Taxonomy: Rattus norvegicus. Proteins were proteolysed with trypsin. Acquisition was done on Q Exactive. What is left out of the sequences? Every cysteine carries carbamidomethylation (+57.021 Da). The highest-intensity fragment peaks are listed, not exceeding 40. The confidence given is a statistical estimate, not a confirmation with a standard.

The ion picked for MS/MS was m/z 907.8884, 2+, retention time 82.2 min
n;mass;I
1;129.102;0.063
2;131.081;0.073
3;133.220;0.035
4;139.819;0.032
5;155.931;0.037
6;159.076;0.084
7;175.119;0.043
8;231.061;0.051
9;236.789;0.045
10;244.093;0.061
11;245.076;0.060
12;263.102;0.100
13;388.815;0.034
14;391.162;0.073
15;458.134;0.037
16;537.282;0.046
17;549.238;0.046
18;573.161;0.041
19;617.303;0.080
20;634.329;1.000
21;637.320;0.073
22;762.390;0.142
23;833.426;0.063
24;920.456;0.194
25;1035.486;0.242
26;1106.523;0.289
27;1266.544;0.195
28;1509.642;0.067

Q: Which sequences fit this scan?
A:
1) SAFDQCADSAQPGGTFR (confidence 99%)

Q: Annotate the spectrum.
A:
131.081	a2
159.076	b2
175.119	y1
244.093	internal DQ
263.102	internal FD
391.162	internal FDQ
537.282	y5
549.238	b5
617.303	y6-NH3
634.329	y6
762.390	y7
833.426	y8
920.456	y9
1035.486	y10
1106.523	y11
1266.544	y12
1509.642	y14